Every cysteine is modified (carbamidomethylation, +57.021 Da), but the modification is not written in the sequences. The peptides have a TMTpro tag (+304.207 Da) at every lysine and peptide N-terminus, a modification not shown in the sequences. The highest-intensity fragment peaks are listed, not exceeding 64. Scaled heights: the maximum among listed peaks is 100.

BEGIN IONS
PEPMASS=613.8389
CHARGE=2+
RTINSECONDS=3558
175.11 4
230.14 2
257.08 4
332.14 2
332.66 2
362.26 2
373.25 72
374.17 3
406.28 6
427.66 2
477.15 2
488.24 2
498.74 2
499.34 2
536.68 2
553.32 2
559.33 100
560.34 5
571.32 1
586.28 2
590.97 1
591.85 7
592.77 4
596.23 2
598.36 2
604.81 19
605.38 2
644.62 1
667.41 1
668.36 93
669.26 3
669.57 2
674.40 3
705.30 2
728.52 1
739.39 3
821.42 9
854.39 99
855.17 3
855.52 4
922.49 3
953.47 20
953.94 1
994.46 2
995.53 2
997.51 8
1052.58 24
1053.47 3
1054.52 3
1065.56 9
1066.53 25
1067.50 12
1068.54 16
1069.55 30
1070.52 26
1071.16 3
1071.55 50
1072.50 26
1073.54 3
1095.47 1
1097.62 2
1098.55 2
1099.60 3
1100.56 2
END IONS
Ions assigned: 175.11 (y1), 373.25 (y3), 559.33 (y5), 674.40 (y6), 821.42 (y7), 406.28 (b1), 553.32 (b2), 668.36 (b3), 739.39 (b4), 854.39 (b5), 953.47 (b6), 1052.58 (b7), 257.08 (y2-NH3), 604.81 (precursor-H2O^2+), 374.17 (y3 M+1), 560.34 (y5 M+1), 669.26 (b3 M+1), 1053.47 (b7 M+1)
Sequences that fit: {"TFDADVVR": "near certain, 99%"}
Modified residues: only the fixed ones
Molecular formula: C48[13C]7H88N12[15N]2O17
Precursor mass error: +0.4 ppm
Intensity explained: 62%
Cleavages seen: 7 of 7
Protein match: dTDP-4-dehydrorhamnose 3,5-epimerase (KY5_0148c, A0A291Q0Z2)
Position in protein: 30-37
Organism: Streptomyces formicae
Precursor neutral mass: 1225.663 Da
Residues whose order the peaks leave open: none

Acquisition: The origin of the sample is Streptomyces formicae. Experimental condition: material: whole-cell biomass; medium: SFM agar; time: 5 days growth. Cleaved with trypsin. The peptide ions were fragmented by CID; the mass spectrometer was Orbitrap Eclipse. Fragment m/z values are accurate only to about 0.5.